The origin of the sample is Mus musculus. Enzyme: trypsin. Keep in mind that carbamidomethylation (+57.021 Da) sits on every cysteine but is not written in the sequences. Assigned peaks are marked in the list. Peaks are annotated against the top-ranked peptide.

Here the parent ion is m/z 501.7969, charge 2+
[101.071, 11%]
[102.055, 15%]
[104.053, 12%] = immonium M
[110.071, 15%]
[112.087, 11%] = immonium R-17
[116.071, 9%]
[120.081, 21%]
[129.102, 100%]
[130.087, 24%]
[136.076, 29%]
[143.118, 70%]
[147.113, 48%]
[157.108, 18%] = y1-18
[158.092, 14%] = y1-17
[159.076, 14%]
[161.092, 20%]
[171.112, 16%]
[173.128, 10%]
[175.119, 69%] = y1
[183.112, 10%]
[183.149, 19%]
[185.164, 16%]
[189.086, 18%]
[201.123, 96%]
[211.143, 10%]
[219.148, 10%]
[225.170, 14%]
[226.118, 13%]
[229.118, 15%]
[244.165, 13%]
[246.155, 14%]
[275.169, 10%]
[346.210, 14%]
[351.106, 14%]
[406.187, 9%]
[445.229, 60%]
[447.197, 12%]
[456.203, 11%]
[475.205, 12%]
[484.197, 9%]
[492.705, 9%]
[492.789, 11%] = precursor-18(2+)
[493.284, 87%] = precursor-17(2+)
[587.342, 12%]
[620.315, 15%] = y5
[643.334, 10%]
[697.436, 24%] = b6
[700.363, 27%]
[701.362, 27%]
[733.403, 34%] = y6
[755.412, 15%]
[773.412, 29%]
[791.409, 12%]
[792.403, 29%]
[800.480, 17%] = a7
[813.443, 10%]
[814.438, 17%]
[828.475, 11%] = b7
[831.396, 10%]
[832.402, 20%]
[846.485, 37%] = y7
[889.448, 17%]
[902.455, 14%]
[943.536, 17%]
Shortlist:
1) RIILSNMR (confidence 0.99)
Modifications: none
Calculated monoisotopic mass: 1001.5804 Da
Explained intensity: 25%
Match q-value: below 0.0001
Protein match: IQ motif and SEC7 domain-containing protein 2 (Iqsec2, Q5DU25)
Location: 372-379
Species: Mus musculus
Residues whose order the peaks leave open: L4-N6
Another precursor seems to contribute: DLEDKEGEIQAGAK/3 at m/z 501.58, with 147.113 (y1); 229.118 (b2); 275.169 (y3); 346.210 (y4); 773.412 (y8); 902.455 (y9)